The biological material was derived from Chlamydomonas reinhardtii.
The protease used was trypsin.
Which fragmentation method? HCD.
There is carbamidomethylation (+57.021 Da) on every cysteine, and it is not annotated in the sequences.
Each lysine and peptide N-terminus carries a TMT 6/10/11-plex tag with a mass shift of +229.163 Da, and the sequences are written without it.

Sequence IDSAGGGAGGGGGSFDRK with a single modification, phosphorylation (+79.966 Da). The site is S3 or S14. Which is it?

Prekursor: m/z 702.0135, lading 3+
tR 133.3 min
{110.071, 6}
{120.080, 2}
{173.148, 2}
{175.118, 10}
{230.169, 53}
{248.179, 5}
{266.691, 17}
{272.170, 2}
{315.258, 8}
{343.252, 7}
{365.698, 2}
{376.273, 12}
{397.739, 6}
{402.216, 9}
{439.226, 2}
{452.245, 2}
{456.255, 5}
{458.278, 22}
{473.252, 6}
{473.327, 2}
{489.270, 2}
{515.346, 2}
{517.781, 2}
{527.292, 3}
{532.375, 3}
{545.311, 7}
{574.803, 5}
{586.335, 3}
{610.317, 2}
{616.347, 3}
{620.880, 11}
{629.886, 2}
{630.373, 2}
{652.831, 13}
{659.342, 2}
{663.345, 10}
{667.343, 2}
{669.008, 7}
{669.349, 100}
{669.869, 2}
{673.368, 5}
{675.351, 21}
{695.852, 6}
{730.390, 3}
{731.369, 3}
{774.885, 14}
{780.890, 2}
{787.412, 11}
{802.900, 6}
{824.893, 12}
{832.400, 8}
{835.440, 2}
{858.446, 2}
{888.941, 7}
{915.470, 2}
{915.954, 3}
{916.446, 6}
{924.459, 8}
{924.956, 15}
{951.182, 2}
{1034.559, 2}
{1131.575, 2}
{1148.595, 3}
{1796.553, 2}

The site is S14: IDSAGGGAGGGGGS(+79.97)FDRK. The ion evidence from b3 at 545.311, b5 at 673.368 and b7 at 787.412 matches a modified S14 and not a modification on S3.

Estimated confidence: high, 99%
Ions assigned:
120.080  immonium F
230.169  whole tag
266.691  y2++
315.258  a1
343.252  b1
376.273  y1
397.739  y4++
458.278  b2
489.270  y7-H3PO4++
515.346  y2-NH3
517.781  y8-H3PO4++
532.375  y2
545.311  b3
574.803  y10-H3PO4++
610.317  y11-H3PO4++
616.347  b4
630.373  y3-NH3
667.343  y13-H3PO4++
669.349  precursor-H3PO4+++
673.368  b5
695.852  y14-H3PO4++
730.390  b6
731.369  y15-H3PO4++
774.885  y16-H3PO4++
787.412  b7
832.400  y17-H3PO4++
858.446  b8
915.470  b9
1034.559  y8-H3PO4
1148.595  y10-H3PO4